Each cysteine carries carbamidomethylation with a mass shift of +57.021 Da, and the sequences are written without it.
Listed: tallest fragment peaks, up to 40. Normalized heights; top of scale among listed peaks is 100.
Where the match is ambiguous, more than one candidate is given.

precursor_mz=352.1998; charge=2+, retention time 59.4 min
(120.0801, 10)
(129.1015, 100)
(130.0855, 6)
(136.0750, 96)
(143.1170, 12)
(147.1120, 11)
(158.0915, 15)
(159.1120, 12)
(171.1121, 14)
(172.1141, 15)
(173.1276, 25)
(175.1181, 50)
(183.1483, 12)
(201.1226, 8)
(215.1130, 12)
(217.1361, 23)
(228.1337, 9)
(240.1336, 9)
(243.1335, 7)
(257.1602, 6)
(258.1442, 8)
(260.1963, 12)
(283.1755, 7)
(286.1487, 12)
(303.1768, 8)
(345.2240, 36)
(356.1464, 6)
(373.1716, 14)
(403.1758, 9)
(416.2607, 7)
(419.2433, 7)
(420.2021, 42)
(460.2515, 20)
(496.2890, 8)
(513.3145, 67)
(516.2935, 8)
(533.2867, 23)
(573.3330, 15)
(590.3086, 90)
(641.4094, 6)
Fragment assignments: 590.3086 [y6]; 175.1181 [y1]; 420.2021 [y4]; 533.2867 [y5]; 158.0915 [y1-NH3]; 171.1121 [b2]; 215.1130 [y2-NH3]; 143.1170 [a2]; 228.1337 [internal-GLG]; 403.1758 [y4-NH3]
Candidate: IGLGMGR
Confidence: 0.99
Calculated mass: 702.3847 Da; Error: +0.5 ppm; Explained intensity: 32%; Observed mass: 702.385 Da; Order not shown by the fragments: G4-G6

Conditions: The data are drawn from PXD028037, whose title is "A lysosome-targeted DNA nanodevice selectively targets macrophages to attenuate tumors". The material is from Mus musculus. The study asks why tumor-associated macrophages cross-present antigens poorly, linking this to hyperactive lysosomal cysteine protease activity, and tests a lysosome-targeted DNA nanodevice (E64-DNA) that inhibits these proteases in mouse tumor models. Proteomics compared whole-cell lysates of M1 and M2 bone marrow-derived macrophages and sorted M1-like and M2-like tumor-associated macrophages. The digesting enzyme was trypsin. Which instrument and fragmentation? Orbitrap Fusion Lumos and HCD.